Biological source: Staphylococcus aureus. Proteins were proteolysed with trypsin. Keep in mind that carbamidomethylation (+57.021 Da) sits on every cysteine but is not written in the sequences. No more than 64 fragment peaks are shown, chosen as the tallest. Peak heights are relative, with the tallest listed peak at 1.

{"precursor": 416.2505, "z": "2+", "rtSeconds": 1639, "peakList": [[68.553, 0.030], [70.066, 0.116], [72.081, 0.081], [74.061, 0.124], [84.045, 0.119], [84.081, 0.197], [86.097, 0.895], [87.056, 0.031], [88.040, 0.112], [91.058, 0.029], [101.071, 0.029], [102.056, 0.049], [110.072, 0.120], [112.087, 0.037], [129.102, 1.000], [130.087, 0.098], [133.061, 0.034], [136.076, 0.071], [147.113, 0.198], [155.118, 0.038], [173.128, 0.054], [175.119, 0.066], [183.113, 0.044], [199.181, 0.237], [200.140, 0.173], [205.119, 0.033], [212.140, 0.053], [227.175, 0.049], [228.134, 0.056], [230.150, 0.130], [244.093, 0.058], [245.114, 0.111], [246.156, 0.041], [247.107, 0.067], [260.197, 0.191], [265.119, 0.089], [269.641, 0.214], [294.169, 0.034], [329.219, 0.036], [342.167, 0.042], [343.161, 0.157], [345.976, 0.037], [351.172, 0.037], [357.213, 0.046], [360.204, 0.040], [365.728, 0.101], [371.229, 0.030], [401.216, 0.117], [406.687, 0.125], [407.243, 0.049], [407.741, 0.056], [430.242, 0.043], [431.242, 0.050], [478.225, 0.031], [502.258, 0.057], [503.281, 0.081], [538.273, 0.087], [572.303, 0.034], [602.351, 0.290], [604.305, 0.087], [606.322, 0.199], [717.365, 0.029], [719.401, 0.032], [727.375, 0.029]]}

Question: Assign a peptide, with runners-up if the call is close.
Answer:
- TKVNEIK, probability 0.98

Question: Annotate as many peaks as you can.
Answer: 72.081 -> imm V; 74.061 -> a1+; 84.045 -> imm E-H2O; 84.081 -> imm K-NH3; 86.097 -> imm L/I; 87.056 -> imm N; 102.056 -> imm E; 129.102 -> y1-H2O+; 130.087 -> y1-NH3+; 147.113 -> y1+; 212.140 -> b2-H2O+; 230.150 -> b2+; 260.197 -> y2+; 329.219 -> b3+; 343.161 -> internal-VNE; 357.213 -> y6-NH3++; 365.728 -> y6++; 371.229 -> y3-H2O+; 407.243 -> precursor-H2O++; 407.741 -> precursor-NH3++; 503.281 -> y4+; 572.303 -> b5+; 602.351 -> y5+